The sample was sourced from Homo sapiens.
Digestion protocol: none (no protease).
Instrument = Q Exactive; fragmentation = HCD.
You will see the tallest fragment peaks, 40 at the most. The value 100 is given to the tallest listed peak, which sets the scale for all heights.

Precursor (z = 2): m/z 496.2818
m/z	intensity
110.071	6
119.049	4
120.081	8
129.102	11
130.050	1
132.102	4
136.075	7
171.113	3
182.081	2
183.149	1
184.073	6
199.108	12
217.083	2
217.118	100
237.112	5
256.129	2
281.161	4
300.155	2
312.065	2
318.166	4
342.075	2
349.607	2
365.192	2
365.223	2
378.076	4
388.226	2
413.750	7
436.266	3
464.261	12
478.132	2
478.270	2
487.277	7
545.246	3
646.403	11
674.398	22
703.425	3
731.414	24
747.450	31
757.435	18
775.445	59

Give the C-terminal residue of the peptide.
Threonine, written T.

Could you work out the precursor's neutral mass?
First m/z − 1.00728, then × 2: 990.549 Da.

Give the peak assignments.
217.12 y2 +PT, 318.17 y3 +T, 365.19 b3 +(pyro)-QPR, 464.26 b4 +V, 281.16 b5(2+) +P, 674.40 b6 +L, 775.45 b7 +T, 388.23 b7(2+), 199.11 y2-H2O, 300.16 y3-H2O, 757.44 b7-H2O, 436.27 a4, 646.40 a6, 747.45 a7, 487.28 prec-H2O(2+)

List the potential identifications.
(pyro)-QPRVPLTPT
Probability correct: 99%
Close rivals: none

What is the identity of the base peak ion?
m/z 217.118 is identified as y2, representing the last 2 residues (PT), charge 1+.

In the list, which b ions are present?
b3, b4, b5, b6 and b7.